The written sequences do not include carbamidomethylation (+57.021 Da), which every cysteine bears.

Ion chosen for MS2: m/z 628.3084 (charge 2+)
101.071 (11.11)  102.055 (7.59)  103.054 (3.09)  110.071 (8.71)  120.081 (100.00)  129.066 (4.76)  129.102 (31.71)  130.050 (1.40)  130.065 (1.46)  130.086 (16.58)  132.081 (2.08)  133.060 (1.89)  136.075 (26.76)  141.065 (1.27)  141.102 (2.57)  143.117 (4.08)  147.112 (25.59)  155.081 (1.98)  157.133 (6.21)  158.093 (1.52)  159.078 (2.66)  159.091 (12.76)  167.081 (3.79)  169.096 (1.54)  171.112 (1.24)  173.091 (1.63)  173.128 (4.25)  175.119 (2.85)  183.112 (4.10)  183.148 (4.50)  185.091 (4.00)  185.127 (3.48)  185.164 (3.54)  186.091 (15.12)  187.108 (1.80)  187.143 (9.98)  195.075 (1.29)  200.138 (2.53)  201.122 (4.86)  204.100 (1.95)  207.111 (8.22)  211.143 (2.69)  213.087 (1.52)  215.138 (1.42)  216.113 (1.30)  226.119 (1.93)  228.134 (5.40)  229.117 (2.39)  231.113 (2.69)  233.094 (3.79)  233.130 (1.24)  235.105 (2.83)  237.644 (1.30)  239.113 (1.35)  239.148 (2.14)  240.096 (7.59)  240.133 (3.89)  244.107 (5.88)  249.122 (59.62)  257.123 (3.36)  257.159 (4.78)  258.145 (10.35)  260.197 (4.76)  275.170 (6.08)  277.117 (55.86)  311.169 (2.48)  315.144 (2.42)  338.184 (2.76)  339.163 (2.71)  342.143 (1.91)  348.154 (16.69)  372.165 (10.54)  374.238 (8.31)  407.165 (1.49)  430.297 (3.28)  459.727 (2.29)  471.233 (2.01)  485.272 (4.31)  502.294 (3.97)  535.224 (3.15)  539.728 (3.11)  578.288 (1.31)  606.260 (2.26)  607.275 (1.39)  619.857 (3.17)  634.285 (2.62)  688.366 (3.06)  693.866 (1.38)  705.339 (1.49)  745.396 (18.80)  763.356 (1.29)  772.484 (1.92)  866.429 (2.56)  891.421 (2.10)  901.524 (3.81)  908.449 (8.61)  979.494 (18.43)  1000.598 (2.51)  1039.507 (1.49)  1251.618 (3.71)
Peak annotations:
- y1 +K, 147.112
- y2 +Q, 275.170
- y3 +V, 374.238
- y4 +Q, 502.294
- y6 +GW, 745.396
- y8 +AY, 979.494
- b2 +FE, 277.117
- b3 +A, 348.154
- y1-H2O, 129.102
- y1-NH3, 130.086
- y2-H2O, 257.159
- y2-NH3, 258.145
- y4-NH3, 485.272
- a2, 249.122
- int QV-CO, 200.138
- int AY-CO, 207.111
- int GW-CO, 216.113
- int QV, 228.134
- int AY, 235.105
- int GW, 244.107
- int WQ, 315.144
- int GWQ, 372.165
- int GWQV, 471.233
- int YGWQ, 535.224
- imm. Q, 101.071
- imm. E, 102.055
- imm. F, 120.081
- imm. Y, 136.075
- imm. W, 159.091
Suggested sequence: FEAYGWQVQK - 99%
PTMs: none; Calculated mass: 1254.6033 Da; Intensity explained: 69%; Cleavages seen: 7 of 9; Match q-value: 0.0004; Precursor neutral mass: 1254.602 Da

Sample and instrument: The sample was digested using trypsin. Source instrument: Q Exactive. Processing: isotope clusters collapsed and converted to charge 1; other peaks left as measured.